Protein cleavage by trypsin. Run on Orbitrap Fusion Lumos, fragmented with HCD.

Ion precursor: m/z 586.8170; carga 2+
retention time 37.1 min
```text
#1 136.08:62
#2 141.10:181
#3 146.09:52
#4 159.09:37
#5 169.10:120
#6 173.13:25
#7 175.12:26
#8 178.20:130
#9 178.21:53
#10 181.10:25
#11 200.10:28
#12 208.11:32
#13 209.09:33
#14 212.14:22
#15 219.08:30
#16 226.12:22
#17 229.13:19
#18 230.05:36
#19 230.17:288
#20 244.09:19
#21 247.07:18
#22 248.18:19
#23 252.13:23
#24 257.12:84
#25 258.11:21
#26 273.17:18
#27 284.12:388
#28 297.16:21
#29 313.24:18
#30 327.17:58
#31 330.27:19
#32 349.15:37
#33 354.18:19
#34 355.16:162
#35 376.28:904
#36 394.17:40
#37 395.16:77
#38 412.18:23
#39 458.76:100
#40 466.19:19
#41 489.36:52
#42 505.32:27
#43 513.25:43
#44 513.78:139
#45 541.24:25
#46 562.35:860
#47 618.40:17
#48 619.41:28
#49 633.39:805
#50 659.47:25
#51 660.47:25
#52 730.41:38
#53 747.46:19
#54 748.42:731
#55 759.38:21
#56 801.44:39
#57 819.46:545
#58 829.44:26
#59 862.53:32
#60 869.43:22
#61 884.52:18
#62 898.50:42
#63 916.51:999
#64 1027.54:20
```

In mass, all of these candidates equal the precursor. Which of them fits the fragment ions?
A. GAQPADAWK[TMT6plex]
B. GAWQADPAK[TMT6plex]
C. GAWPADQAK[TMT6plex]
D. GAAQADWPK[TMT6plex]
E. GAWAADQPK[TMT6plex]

A. Matched fragment ions of the b and y series: 9 for A, 1 for B, 1 for C, 2 for D and 1 for E.

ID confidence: very high
Peak labels: y_1 at 376.28, y_2 at 562.35, y_3 at 633.39, y_4 at 748.42, y_5 at 819.46, y_6 at 916.51, y_6 2+ at 458.76, b_3 at 257.12, b_4 at 354.18, y_4-H2O at 730.41, y_5-H2O at 801.44, y_6-H2O at 898.50, y_7-NH3 at 1027.54, y_7-H2O 2+ at 513.78, a_3 at 229.13, int PA-CO at 141.10, int PA at 169.10, int AQ at 200.10, int QP at 226.12, int ADA at 258.11, int PAD at 284.12, int AQP at 297.16, int PADA at 355.16, int QPAD at 412.18, int PADAW at 541.24, immonium W at 159.09, tag ion at 230.17